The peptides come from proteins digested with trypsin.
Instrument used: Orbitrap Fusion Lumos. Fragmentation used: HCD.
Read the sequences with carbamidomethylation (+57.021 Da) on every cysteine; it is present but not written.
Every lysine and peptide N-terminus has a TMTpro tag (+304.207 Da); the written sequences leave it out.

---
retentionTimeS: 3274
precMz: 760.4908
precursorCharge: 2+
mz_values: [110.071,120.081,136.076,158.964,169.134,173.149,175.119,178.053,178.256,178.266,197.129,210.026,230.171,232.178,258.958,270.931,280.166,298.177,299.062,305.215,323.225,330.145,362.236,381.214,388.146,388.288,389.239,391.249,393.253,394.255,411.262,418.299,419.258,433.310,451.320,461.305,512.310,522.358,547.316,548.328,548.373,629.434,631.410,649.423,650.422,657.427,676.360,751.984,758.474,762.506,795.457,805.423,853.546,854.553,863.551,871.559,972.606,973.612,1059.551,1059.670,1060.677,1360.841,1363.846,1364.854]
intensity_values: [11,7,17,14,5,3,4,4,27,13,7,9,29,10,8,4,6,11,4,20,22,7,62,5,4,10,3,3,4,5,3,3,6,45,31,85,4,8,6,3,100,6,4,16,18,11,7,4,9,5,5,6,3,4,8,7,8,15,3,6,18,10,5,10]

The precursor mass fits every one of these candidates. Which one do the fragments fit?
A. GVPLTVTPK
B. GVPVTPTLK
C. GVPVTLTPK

It is C, GVPVTLTPK. The b and y ion matches total 8 for A, 8 for B and 12 for C.

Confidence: 99%
Annotated peaks: y1 451.32 | y2 548.37 | y3 649.42 | y4 762.51 | y5 863.55 | y7 1059.67 | b1 362.24 | b2 461.31 | b4 657.43 | b5 758.47 | b6 871.56 | b7 972.61 | y3-18 631.41 | b6-18 853.55 | a2 433.31 | a4 629.43 | precursor-17^2 751.98 | int. VP-28 169.13 | int. VP 197.13 | int. PVT-18 280.17 | int. PVT 298.18 | int. PVTL 411.26 | int. PVTLT 512.31 | intact tag 305.22